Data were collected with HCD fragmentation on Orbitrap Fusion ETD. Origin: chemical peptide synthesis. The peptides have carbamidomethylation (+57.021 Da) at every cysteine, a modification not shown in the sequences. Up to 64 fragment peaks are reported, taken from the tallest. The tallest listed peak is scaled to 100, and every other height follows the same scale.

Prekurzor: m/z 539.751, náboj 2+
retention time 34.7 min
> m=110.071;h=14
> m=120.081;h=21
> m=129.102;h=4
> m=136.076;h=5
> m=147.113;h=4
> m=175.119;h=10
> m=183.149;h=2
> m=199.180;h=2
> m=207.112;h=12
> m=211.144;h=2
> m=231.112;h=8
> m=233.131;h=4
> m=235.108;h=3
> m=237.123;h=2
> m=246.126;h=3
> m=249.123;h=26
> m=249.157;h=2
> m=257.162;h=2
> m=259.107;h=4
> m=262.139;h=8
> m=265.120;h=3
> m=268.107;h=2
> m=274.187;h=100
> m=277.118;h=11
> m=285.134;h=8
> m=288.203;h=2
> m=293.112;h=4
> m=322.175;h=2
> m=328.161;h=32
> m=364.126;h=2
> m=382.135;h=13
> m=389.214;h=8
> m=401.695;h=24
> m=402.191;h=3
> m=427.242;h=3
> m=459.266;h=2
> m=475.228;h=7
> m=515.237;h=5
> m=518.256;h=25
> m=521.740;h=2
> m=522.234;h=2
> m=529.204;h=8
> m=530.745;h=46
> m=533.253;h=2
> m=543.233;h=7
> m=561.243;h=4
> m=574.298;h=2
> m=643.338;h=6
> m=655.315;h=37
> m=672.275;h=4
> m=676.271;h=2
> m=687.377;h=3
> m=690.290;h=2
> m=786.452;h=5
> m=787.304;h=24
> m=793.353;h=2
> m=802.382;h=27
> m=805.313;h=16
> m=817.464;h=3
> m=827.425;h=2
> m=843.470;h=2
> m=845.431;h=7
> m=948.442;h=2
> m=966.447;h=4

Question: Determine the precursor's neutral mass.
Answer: Mass (neutral) 1077.487 Da, computed as (m/z − 1.00728) × 2.

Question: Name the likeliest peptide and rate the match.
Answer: EFFHEDVR
Estimated probability: 99%
Other candidates: -

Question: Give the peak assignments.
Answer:
175.119	y1
274.187	y2
389.214	y3
518.256	y4
655.315	y5
328.161	y5(2+)
802.382	y6
401.695	y6(2+)
475.228	y7(2+)
277.118	b2
561.243	b4
690.290	b5
805.313	b6
257.162	y2-NH3
259.107	b2-H2O
543.233	b4-H2O
672.275	b5-H2O
787.304	b6-H2O
249.123	a2
533.253	a4
530.745	precursor-H2O(2+)
285.134	int FH
364.126	int HED-H2O
382.135	int HED
529.204	int FHED
110.071	imm H
120.081	imm F
402.191	y6(2+) iso1

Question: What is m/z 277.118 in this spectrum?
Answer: The peak at m/z 277.118 belongs to b2, i.e. the first 2 residues (EF), charge 1+.

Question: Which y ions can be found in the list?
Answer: y1, y2, y3, y4, y5, y6 and y7.

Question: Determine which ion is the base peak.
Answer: m/z: 274.187 | Ion: y2 | Description: the last 2 residues (VR), charge 1+